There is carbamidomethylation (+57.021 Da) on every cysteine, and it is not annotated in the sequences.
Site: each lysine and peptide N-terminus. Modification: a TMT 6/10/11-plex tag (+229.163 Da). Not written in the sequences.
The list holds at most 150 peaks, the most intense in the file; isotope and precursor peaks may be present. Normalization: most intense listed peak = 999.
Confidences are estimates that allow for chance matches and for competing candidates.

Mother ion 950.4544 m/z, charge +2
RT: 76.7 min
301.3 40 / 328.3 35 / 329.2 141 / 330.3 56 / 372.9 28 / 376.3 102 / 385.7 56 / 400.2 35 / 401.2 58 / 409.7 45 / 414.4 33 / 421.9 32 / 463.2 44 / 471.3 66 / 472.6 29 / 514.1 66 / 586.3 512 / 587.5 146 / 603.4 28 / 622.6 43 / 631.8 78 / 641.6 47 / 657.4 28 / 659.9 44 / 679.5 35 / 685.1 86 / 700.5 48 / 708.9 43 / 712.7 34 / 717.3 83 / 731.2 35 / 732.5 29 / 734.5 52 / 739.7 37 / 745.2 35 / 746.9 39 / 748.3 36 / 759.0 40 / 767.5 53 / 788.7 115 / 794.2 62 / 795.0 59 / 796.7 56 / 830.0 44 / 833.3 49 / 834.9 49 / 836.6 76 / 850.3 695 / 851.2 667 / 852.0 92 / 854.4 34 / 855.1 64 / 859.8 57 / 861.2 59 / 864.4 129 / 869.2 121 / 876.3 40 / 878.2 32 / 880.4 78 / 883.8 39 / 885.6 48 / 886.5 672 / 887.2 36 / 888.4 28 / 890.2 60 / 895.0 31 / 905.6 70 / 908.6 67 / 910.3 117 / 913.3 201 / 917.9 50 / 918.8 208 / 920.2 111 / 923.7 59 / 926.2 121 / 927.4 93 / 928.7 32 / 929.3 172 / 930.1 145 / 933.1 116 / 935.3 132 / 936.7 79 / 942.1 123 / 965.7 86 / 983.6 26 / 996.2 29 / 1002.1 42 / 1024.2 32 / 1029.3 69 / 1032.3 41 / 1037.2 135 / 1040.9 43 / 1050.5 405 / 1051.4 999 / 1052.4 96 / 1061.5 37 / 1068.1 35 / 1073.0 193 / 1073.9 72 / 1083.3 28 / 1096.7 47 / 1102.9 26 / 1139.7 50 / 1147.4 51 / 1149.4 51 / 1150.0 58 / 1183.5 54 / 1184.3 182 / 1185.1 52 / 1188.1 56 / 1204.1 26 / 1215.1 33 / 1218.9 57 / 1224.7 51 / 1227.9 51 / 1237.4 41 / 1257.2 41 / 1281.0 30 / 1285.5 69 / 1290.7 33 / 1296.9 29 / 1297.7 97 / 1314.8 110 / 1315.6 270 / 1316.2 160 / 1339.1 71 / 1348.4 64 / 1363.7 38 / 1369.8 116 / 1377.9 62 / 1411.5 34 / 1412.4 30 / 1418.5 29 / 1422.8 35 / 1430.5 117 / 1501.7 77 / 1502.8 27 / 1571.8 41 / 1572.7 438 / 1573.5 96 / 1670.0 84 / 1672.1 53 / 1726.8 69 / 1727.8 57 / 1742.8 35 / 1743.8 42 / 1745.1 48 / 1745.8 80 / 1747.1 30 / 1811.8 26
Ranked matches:
* VAADMFADGNFNWGR (very high)
Elemental formula: C82[13C]4H123N22[15N]O24S | Mass error: +0.3 ppm | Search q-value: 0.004 | Species: Mus musculus | Neutral mass: 1898.894 Da
Peak annotations:
850.3 → y7
1183.5 → y10
329.2 → b1
471.3 → b3
586.3 → b4
717.3 → b5
864.4 → b6
1050.5 → b8
401.2 → y3-NH3
833.3 → y7-NH3
1411.5 → y12-H2O
587.5 → b4 iso1

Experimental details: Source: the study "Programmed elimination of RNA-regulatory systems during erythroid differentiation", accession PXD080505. Species listed for the study: Homo sapiens and Mus musculus. Sample details: material: sorted blood reticulocytes; method: TMT multiplexed, SPS-MS3 with FAIMS; fraction: BPRP fraction 10. The digestion used trypsin. Method used for fragmentation: CID. Fragment m/z values are accurate only to about 0.5.